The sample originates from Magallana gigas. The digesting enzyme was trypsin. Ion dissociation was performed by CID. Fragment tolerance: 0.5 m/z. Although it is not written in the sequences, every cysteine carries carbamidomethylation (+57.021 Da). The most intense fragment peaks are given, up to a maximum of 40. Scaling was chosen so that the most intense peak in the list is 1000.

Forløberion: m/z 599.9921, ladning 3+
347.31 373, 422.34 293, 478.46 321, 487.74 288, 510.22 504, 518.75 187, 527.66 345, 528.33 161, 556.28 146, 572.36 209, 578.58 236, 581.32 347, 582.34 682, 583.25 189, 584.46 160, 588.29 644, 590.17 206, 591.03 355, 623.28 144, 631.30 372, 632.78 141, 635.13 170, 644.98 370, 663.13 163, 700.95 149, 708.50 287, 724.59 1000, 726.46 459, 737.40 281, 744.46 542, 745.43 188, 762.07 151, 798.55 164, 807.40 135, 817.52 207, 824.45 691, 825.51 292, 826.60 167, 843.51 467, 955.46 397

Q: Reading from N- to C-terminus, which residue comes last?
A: It is lysine (K).

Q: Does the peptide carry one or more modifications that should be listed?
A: None.

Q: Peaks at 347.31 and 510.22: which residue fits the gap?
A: Gap 162.91: tyrosine (Y), residue mass 163.06.

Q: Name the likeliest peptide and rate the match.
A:
#1 TTSDLLIVMSNLYSLK, probability 0.99

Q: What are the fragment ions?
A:
347.31  y3+
422.34  b8++
478.46  y8++
487.74  b9++
510.22  y4+
518.75  y9-H2O++
527.66  y9++
588.29  b11++
623.28  y5+
631.30  b6+
644.98  b12++
726.46  b13++
737.40  y6+
744.46  b7+
745.43  b7+ iso1
798.55  y14++
807.40  y7-NH3+
817.52  b15-H2O++
824.45  y7+
825.51  y7+ iso1
843.51  b8+
955.46  y8+

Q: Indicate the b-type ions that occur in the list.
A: b6, b7, b8, b9, b11, b12 and b13.

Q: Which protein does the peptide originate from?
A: UTP--glucose-1-phosphate uridylyltransferase (A0A8W8ICT5), residues 908 to 923; number of other genes with the same peptide: 4.

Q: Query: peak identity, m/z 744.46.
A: The m/z 744.46 peak is b7+, meaning the first 7 residues (TTSDLLI), charge 1+.

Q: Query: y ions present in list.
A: y3, y4, y5, y6, y7, y8, y9 and y14.